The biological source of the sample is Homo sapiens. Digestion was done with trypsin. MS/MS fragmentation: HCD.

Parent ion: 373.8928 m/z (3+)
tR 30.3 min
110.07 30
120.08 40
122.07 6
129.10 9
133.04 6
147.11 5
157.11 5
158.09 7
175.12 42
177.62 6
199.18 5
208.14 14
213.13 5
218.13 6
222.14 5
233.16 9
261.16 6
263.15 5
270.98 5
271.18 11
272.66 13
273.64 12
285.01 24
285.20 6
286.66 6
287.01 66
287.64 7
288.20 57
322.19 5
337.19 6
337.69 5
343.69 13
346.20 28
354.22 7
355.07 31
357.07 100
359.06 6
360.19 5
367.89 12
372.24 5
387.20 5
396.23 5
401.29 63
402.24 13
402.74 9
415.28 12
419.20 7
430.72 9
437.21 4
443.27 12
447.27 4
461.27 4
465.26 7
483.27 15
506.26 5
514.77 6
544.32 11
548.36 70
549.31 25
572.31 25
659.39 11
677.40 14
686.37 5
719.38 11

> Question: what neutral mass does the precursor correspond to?
Multiplying (m/z − 1.00728) by 3 gives a neutral mass of 1118.657 Da.

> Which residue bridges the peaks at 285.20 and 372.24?
Gap 87.04: serine (S), residue mass 87.03.

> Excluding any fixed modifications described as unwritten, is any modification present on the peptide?
No reportable modification.

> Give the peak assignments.
175.12  y1+
288.20  y2+
401.29  y3+
548.36  y4+
677.40  y5+
285.20  b2+
372.24  b3+
443.27  b4+
222.14  b4++
572.31  b5+
286.66  b5++
719.38  b6+
360.19  b6++
157.11  y1-H2O+
158.09  y1-NH3+
271.18  y2-NH3+
659.39  y5-H2O+
354.22  b3-H2O+
177.62  b3-H2O++
213.13  b4-H2O++
415.28  a4+
544.32  a5+
367.89  prec-H2O+++
233.16  internal-FL-CO
261.16  internal-FL
120.08  Imm-F

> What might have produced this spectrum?
1. RKSAEFLLR, probability 0.99

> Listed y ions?
y1, y2, y3, y4 and y5.

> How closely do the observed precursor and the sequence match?
The theoretical m/z is 373.8926, which gives an error of +0.5 ppm.